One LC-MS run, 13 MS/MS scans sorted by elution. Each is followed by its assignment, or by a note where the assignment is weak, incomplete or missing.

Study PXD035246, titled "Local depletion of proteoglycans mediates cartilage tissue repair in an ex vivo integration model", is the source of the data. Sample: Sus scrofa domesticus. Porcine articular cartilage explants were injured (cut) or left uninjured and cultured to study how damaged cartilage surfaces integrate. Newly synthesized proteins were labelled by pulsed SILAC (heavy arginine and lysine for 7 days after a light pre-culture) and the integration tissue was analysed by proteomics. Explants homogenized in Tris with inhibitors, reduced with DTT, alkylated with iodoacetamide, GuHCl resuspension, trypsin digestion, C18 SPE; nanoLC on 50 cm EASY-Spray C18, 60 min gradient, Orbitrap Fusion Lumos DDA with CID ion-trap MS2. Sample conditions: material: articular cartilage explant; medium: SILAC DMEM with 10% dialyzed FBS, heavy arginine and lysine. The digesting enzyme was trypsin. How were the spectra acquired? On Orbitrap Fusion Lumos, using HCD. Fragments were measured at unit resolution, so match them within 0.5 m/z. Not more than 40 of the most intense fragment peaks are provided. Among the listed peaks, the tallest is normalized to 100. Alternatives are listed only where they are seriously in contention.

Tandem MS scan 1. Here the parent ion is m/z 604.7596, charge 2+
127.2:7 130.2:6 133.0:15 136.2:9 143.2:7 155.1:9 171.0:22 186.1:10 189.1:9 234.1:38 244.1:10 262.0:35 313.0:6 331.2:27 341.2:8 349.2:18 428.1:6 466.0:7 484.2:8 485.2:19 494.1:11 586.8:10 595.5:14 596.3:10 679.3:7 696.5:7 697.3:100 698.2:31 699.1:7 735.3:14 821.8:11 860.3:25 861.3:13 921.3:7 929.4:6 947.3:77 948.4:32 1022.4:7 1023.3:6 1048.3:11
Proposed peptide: C[+57.0215]TSYPDGSWK[+8.0142]
Estimated probability: 0.99
Molecular formula: C46[13C]6H73N11[15N]2O18S
Calculated monoisotopic mass: 1207.5059 Da
Mass error: -1.1 ppm
Precursor neutral mass: 1207.505 Da
Assignments:
y6 697.3
y8 947.3
a2 234.1
b2 262.0
y8 13C 948.4
y6 13C 698.2
b3-H2O 331.2
y7 860.3
y4 485.2
b3 or y6++ 349.2
a1 133.0
p-H2O++ 595.5
y7 13C 861.3
b4-H2O 494.1
y9 1048.3
b2-H2O 244.1
y1 155.1
immonium Y 136.2
y2 341.2
a4 484.2
y6-H2O 679.3
y3 428.1
y8-H2O 929.4

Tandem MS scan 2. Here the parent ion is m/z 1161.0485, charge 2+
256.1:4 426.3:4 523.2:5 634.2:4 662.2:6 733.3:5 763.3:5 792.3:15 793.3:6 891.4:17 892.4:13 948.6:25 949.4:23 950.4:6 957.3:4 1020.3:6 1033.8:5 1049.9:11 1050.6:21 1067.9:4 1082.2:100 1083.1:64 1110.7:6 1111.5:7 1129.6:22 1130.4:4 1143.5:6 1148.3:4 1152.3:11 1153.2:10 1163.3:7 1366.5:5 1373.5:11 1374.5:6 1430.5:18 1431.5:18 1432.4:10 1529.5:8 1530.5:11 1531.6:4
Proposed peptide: TGPP[+15.9949]GPP[+15.9949]GVVGPQGAAGETGPM[+15.9949]GER
Estimated probability: 0.40
Runners-up: TGPP[+15.9949]GPP[+15.9949]GVVGPQGAAGETGP[+15.9949]MGER (confidence 0.30); something else (confidence 0.30)
Precursor neutral mass: 2320.082 Da
Assignments, taking the likeliest candidate:
y23++ 1082.2
b11 or y20++ 948.6
y15 13C 1431.5
y15 1430.5
b10 891.4
b9 792.3
y14 1373.5
p-H2O++ 1152.3
y16 1529.5
y24++ 1110.7
y10 1020.3
y14 13C 1374.5
b9 13C 793.3
y6 662.2
y7 763.3
b6 523.2
y12 1148.3
b5 426.3
b3 256.1

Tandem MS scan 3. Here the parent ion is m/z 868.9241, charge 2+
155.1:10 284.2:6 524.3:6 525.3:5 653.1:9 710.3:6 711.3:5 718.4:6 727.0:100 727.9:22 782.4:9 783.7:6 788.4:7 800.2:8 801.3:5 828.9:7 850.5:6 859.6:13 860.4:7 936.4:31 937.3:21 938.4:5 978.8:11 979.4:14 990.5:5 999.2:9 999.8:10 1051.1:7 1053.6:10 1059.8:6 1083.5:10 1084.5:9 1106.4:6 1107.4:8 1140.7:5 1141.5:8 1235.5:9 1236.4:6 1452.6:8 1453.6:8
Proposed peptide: GPEPGSQFPEGEHVIR as its M+1 isotope
Estimated probability: 0.99
Molecular formula: C76H114N22O25
Calculated monoisotopic mass: 1734.8325 Da
Precursor neutral mass: 1735.834 Da (M+1 peak)
Assignments:
y13++ 727.0
y8 936.4
y8 13C 937.3
p-H2O++ 859.6
b2 155.1
y9 1083.5
y14-H2O++ or b8-H2O 782.4
b7 653.1
b8 800.2
y13 1452.6
y13 13C 1453.6
y4 524.3
b3 284.2
y6 710.3
b8 13C 801.3

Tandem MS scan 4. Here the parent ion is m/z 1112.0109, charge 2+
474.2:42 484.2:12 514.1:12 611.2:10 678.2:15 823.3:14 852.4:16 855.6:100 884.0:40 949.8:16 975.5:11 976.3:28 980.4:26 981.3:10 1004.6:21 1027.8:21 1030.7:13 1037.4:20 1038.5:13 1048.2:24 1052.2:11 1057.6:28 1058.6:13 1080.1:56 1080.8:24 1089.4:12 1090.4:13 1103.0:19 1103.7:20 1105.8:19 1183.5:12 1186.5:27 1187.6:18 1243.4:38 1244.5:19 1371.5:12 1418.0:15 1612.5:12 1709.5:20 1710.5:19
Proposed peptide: GASGP[+15.9949]AGPP[+15.9949]GAQGPP[+15.9949]GLQGM[+15.9949]P[+15.9949]GER
Estimated probability: 0.70
Runners-up: something else (confidence 0.30)
Precursor neutral mass: 2222.007 Da
Assignments:
y17++ 855.6
y4 474.2
y18++ 884.0
y12 1243.4
y9 976.3
y11 1186.5
b12 980.4
y22++ 1048.2
y21++ 1004.6
b13 1037.4
y17 1709.5
y17 13C 1710.5
y12 13C 1244.5
p-H2O++ 1103.0
y11 13C 1187.6
b11 852.4
y6 678.2
b13 13C 1038.5
y13 1371.5
y16 1612.5
b7 514.1
y10 1089.4
b8 611.2
b12 13C 981.3

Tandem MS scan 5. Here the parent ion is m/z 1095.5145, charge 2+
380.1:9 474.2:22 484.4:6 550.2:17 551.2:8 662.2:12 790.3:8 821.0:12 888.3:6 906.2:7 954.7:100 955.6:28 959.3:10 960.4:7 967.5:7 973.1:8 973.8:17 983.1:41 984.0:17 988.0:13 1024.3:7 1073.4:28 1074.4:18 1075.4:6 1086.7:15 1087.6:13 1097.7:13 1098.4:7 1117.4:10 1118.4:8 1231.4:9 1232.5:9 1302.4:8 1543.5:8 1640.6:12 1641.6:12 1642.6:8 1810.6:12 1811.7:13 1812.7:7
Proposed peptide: GPAGPP[+15.9949]GPP[+15.9949]GAAGTP[+15.9949]GLQGMP[+15.9949]GER
Estimated probability: 0.70
Runners-up: something else (confidence 0.30)
Precursor neutral mass: 2189.014 Da
Assignments:
y20++ 954.7
y21++ 983.1
y10 1073.4
y4 474.2
y10 13C 1074.4
b7 550.2
p-H2O++ 1086.7
y19 13C 1811.7
y17++ 821.0
y17 13C 1641.6
y17 1640.6
y19 1810.6
y6 662.2
b12 959.3
b14 1117.4
b5 380.1
y12 1231.4
y7 790.3
y13 1302.4
b14 13C 1118.4
b7 13C 551.2
y16 1543.5
y9 960.4
b11 888.3

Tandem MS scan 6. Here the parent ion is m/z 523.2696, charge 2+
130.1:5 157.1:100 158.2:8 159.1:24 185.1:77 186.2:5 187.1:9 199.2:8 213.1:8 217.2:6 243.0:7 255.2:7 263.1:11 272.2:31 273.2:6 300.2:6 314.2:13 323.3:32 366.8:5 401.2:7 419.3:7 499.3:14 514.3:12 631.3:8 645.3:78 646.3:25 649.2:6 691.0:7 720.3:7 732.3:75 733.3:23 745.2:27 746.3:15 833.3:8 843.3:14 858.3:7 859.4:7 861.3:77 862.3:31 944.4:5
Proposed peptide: WISIMTER[+10.0083]
Estimated probability: 0.85
Runners-up: something else (confidence 0.15)
Molecular formula: C40[13C]6H74N8[15N]4O13S
Calculated monoisotopic mass: 1044.5302 Da
Mass error: -5.3 ppm
Precursor neutral mass: 1044.525 Da
Assignments:
b7 861.3
y1 185.1
b6 732.3
b7 13C 862.3
a2 272.2
b6 13C 733.3
y6 746.3
b7-H2O 843.3
y2 314.2
p-H2O++ 514.3
a7 833.3
b5 631.3
b2 300.2

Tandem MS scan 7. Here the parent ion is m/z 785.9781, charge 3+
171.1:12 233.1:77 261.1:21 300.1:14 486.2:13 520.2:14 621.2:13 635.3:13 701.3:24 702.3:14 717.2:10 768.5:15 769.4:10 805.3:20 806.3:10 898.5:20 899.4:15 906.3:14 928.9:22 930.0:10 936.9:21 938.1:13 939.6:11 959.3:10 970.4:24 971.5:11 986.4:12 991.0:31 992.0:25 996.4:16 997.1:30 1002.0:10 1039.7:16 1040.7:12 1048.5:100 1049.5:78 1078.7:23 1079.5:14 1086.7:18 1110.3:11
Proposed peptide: C[+57.0215]VDGQ[+0.9840]C[+57.0215]VC[+57.0215]HEGFTGLDC[+57.0215]GQR
Estimated probability: 0.70
Runners-up: C[+57.0215]VDGQC[+57.0215]VC[+57.0215]HEGFTGLDC[+57.0215]GQR as its M+1 isotope (confidence 0.20)
Precursor neutral mass: 2354.912 Da
Assignments, taking the likeliest candidate:
y18++ 1048.5
y15++ 898.5
y7 805.3
y4 520.2
y8 906.3
y5 635.3
y10 1110.3
y7 13C 806.3

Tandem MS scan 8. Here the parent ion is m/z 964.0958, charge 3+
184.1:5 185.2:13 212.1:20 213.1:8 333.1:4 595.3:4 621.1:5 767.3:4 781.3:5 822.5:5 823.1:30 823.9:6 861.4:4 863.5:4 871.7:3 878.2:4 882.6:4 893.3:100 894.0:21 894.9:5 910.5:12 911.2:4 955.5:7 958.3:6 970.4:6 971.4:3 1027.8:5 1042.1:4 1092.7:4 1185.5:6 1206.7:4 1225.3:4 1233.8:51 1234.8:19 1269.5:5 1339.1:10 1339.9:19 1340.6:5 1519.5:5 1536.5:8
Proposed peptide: LVPNPGQEDVDRDGVGDAC[+57.0215]QGDFDADK as its M+1 isotope
Estimated probability: 0.90
Molecular formula: C118H181N35O48S
Calculated monoisotopic mass: 2888.2519 Da
Precursor neutral mass: 2889.266 Da (M+1 peak)
Assignments:
y25+++ 893.3
y23++ 1233.8
y23+++ 823.1
a2 185.2
y25++ 1339.1
y18++ 970.4
y19++ 1027.8
b17++ 882.6
y20++ 1092.7
y3 333.1
y5 595.3
y7 767.3
y16++ 863.5

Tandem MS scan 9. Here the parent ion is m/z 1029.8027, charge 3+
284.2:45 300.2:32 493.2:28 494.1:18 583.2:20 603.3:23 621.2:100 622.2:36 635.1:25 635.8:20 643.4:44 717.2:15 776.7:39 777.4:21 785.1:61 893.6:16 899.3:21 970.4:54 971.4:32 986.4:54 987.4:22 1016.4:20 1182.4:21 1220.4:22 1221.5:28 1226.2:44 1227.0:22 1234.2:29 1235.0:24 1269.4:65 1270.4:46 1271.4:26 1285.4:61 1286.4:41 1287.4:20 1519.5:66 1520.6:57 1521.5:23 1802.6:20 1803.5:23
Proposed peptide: GP[+15.9949]PGPAGAP[+15.9949]GPQGFQGNPGEP[+15.9949]GEP[+15.9949]GVSGPM[+15.9949]GPR
Estimated probability: 0.25
Runners-up: GPP[+15.9949]GPAGAP[+15.9949]GPQGFQGNP[+15.9949]GEP[+15.9949]GEPGVSGPM[+15.9949]GPR (confidence 0.05); something else (confidence 0.70)
Precursor neutral mass: 3086.386 Da
Assignments, taking the likeliest candidate:
b8 621.2
b17 1519.5
y26++ 1269.4
y13 1285.4
y16++ 785.1
b17 13C 1520.6
y10 986.4
y13++ 643.4
y13 13C 1286.4
b8 13C 622.2
y25++ 1234.2
b6 493.2
b8-H2O 603.3
b20 13C 1803.5
y10 13C 987.4
b14 1220.4
b20 1802.6
b12 1016.4
y7 717.2

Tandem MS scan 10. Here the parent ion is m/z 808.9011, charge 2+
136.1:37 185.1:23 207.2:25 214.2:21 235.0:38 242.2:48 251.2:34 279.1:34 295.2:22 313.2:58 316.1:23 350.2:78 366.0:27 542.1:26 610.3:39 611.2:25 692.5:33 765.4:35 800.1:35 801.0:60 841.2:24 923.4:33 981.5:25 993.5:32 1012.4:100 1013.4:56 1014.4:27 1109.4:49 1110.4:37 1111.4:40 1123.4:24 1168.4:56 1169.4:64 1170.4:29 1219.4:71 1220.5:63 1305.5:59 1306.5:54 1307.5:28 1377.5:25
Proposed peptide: MFAVGVGNAVEDELR[+10.0083]
Estimated probability: 0.99
Molecular formula: C63[13C]6H111N15[15N]4O23S
Calculated monoisotopic mass: 1615.7904 Da
Mass error: -1.7 ppm
Precursor neutral mass: 1615.788 Da
Assignments:
y9 1012.4
b3 350.2
y11 1168.4
y9 13C 1013.4
y10 1111.4
p-H2O++ 800.1
a2 251.2
b2 279.1
y4 542.1
y7 841.2
y1 185.1

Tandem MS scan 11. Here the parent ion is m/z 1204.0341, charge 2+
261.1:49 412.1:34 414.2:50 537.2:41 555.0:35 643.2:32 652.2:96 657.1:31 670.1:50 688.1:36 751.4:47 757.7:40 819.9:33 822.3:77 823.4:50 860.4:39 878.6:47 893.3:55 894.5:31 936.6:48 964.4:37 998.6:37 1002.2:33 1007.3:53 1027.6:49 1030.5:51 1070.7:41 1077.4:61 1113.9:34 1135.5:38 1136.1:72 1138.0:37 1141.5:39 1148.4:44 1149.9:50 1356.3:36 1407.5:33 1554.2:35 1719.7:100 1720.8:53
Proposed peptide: EPAC[+57.0215]DDPDTEQ[+0.9840]AALAAVDYINK
Estimated probability: 0.65
Runners-up: something else (confidence 0.35)
Precursor neutral mass: 2406.054 Da
Assignments:
y16 1719.7
y5 652.2
y7 822.3
y10 1077.4
y8 893.3
y16 13C 1720.8
y7 13C 823.4
b6-H2O 670.1
y2 261.1
y6 751.4
y11 1148.4
y4 537.2
y16++ 860.4
b6 688.1
b5-H2O 555.0
y8 13C 894.5

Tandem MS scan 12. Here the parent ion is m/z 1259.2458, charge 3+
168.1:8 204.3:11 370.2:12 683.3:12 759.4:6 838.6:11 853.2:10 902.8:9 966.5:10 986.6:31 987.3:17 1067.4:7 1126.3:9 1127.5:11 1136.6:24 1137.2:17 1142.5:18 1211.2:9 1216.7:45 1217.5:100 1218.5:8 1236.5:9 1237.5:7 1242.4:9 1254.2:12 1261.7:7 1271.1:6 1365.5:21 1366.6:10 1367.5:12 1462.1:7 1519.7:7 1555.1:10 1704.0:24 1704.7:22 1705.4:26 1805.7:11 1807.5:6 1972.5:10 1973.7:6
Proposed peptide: GAP[+15.9949]GAP[+15.9949]GEAGRP[+15.9949]GLP[+15.9949]GPMGLP[+15.9949]GFC[+57.0215]EPAAC[+57.0215]LGASAYASAR
Estimated probability: 0.30
Runners-up: something else (confidence 0.70)
Precursor neutral mass: 3774.716 Da
Assignments:
y37+++ 1216.7
y19++ 986.6
y34++ 1704.0
y14 1365.5
y22++ 1137.2
y14++ 683.3
b5 370.2
y9 853.2
y14 13C 1366.6
y10 966.5
b20++ 902.8
y11 1126.3
b14 1236.5
y25-H2O++ 1261.7
b14 13C 1237.5
b30++ 1462.1

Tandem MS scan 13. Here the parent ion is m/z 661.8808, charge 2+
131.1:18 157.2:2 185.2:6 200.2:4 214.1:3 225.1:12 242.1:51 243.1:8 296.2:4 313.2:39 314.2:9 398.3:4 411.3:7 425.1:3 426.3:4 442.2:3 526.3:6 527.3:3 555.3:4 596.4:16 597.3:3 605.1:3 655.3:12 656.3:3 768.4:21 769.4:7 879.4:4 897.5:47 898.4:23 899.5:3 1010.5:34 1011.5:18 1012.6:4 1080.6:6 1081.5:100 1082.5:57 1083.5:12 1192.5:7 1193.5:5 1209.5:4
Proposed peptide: IQAIELEDLLR[+10.0083]
Estimated probability: 0.99
Molecular formula: C52[13C]6H101N11[15N]4O19
Calculated monoisotopic mass: 1321.7481 Da
Mass error: -0.8 ppm
Precursor neutral mass: 1321.747 Da
Assignments:
y9 1081.5
y9 13C 1082.5
b2 242.1
y7 897.5
b3 313.2
y8 1010.5
y7 13C 898.4
y6 768.4
y8 13C 1011.5
y10-H2O++ 596.4
y5 655.3
b2-NH3 225.1
y3 411.3
y4 526.3
y1 185.2
a4 398.3
y10 1209.5
b5 555.3
b4 426.3
y7-H2O 879.4
b3-NH3 296.2
a2 214.1
y5 13C 656.3